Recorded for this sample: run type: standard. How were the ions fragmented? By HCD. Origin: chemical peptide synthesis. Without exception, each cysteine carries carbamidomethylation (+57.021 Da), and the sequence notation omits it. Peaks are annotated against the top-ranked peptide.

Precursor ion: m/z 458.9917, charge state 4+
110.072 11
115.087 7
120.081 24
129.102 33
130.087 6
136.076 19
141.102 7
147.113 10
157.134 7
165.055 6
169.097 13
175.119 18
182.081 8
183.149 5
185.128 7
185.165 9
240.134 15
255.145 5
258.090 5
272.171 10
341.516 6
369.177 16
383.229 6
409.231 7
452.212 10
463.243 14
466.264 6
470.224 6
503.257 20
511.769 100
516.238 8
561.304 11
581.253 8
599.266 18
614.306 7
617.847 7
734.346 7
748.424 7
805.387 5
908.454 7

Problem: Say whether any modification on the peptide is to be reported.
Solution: No, nothing to report.

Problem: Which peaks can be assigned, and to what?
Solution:
ion	m/z
y1	175.119
y2	272.171
y3	409.231
y6++	383.229
y7++	463.243
y8++	511.769
y8+++	341.516
y9++	561.304
y10++	617.847
b2	169.097
b3	240.134
b4	369.177
b5	470.224
b6	599.266
y2-NH3	255.145
y6-NH3	748.424
y7-NH3	908.454
y8-NH3++	503.257
b5-H2O	452.212
b6-H2O	581.253
a2	141.102
int(PC)	258.090
int(PCSLR)	614.306
immonium H	110.072

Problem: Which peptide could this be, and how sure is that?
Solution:
1. PAAETELVPCSLRHPR, 0.99

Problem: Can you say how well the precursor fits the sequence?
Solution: Calculated m/z: 458.9914; error: +0.8 ppm.

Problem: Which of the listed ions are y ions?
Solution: y1, y2, y3, y6, y7, y8, y9 and y10.

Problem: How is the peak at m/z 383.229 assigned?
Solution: What appears at m/z 383.229 is y6++, namely the last 6 residues (SLRHPR), charge 2+.